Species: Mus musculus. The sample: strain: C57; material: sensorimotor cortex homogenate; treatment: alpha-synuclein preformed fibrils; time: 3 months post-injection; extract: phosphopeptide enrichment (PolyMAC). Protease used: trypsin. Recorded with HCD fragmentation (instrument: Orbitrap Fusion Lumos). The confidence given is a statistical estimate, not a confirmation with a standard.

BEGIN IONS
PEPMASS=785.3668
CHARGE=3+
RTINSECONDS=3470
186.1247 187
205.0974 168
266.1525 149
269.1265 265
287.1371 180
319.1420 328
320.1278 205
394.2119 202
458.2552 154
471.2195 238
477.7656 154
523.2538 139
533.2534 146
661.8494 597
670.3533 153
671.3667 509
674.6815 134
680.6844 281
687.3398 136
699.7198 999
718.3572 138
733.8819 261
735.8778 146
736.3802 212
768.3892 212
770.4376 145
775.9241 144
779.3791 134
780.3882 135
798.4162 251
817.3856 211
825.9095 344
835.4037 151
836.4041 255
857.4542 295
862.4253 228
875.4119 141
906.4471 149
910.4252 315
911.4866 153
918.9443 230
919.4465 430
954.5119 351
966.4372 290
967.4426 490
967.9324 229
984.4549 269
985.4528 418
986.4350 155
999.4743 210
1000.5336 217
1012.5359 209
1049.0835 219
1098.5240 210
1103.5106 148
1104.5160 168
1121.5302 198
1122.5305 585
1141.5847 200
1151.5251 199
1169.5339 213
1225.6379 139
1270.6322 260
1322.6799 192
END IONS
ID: ES(ph)PAGTPNPTPPSSPSVGGVPWR (prob. 50%); else ESPAGT(ph)PNPTPPSSPSVGGVPWR (prob. 30%); else ESPAGTPNPT(ph)PPSSPSVGGVPWR (prob. 10%)
The peaks do not settle the modification site.
Species: Mus musculus
Peak identities, taking the likeliest candidate: 458.2552 is y3, 477.7656 is y9(2+), 661.8494 is y13(2+), 671.3667 is y6, 770.4376 is y7, 857.4542 is y8, 954.5119 is y9, 1104.5160 is y22-NH3(2+), 1225.6379 is y12, 1322.6799 is y13